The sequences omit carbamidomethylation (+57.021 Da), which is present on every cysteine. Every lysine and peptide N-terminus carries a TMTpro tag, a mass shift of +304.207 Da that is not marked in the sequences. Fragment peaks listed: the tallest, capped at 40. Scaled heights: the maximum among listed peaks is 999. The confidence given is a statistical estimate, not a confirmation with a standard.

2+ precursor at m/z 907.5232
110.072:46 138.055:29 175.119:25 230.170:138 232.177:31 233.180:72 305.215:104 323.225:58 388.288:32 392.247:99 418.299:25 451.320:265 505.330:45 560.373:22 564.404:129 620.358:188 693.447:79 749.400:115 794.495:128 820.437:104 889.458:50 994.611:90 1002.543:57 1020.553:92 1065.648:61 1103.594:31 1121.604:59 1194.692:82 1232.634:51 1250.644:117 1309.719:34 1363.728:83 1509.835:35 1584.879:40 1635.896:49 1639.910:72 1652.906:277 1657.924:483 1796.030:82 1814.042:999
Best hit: SLDEASLTELK [very strong]
Modifications: only the fixed ones
Molecular formula: C67[13C]14H138N14[15N]4O27
Calculated mass: 1813.0330 Da
Precursor mass error: -0.6 ppm
Bond coverage: 9 of 10
Specificity: one end was not made by the enzyme
Residues the ladder does not order: S6-L7
Peaks accounted for:
110.072 46 ?
138.055 29 ?
175.119 25 ?
230.170 138 ?
232.177 31 ?
233.180 72 ?
305.215 104 tag ion
323.225 58 ?
388.288 32 ?
392.247 99 b1
418.299 25 ?
451.320 265 y1
505.330 45 b2
560.373 22 ?
564.404 129 y2
620.358 188 b3
693.447 79 y3
749.400 115 b4
794.495 128 y4
820.437 104 b5
889.458 50 b6-H2O
994.611 90 y6
1002.543 57 b7-H2O
1020.553 92 b7
1065.648 61 y7
1103.594 31 b8-H2O
1121.604 59 b8
1194.692 82 y8
1232.634 51 b9-H2O
1250.644 117 b9
1309.719 34 y9
1363.728 83 b10
1509.835 35 ?
1584.879 40 ?
1635.896 49 ?
1639.910 72 ?
1652.906 277 ?
1657.924 483 ?
1796.030 82 ?
1814.042 999 parent

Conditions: The sample comes from Python bivittatus. Sample conditions: material: heart ventricle tissue; mixed: pooled feeding timepoints (TMT multiplex). The digesting enzyme was trypsin. MS/MS acquired on Q Exactive HF-X. Multiply charged fragments may be listed at their singly charged m/z, since the data were charge-deconvoluted.